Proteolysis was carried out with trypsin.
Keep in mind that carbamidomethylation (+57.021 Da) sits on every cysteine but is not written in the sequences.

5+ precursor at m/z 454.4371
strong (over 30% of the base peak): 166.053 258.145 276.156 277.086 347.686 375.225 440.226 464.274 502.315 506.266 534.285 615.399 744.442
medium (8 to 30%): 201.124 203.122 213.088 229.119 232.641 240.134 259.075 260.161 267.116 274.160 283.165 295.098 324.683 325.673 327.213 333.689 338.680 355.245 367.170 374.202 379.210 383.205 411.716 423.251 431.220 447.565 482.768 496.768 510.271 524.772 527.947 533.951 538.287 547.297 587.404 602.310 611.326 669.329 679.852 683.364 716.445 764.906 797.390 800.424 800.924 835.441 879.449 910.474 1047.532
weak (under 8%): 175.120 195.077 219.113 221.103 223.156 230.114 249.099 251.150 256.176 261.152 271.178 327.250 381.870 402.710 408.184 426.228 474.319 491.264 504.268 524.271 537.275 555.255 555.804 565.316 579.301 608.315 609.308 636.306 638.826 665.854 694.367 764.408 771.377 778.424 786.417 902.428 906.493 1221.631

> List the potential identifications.
RVAHTEAGGITQHIGAYMVEK 99%

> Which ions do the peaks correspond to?
276.156 -> y2+ | 375.225 -> y3+ | 506.266 -> y4+ | 669.329 -> y5+ | 797.390 -> y7+ | 910.474 -> y8+ | 1047.532 -> y9+ | 524.271 -> y9++ | 638.826 -> y11++ | 256.176 -> b2+ | 327.213 -> b3+ | 464.274 -> b4+ | 232.641 -> b4++ | 565.316 -> b5+ | 283.165 -> b5++ | 694.367 -> b6+ | 347.686 -> b6++ | 383.205 -> b7++ | 411.716 -> b8++ | 879.449 -> b9+ | 440.226 -> b9++ | 496.768 -> b10++ | 547.297 -> b11++ | 1221.631 -> b12+ | 611.326 -> b12++ | 679.852 -> b13++ | 491.264 -> b14+++ | 764.906 -> b15++ | 510.271 -> b15+++ | 800.424 -> b16++ | 533.951 -> b16+++ | 258.145 -> y2-H2O+ | 274.160 -> b5-H2O++ | 338.680 -> b6-H2O++ | 374.202 -> b7-H2O++ | 402.710 -> b8-H2O++ | 431.220 -> b9-H2O++ | 538.287 -> b11-H2O++ | 201.124 -> int VE-CO | 223.156 -> int HI-CO | 229.119 -> int VE | 230.114 -> int TQ | 251.150 -> int HI | 379.210 -> int QHI | 800.924 -> b16++ iso1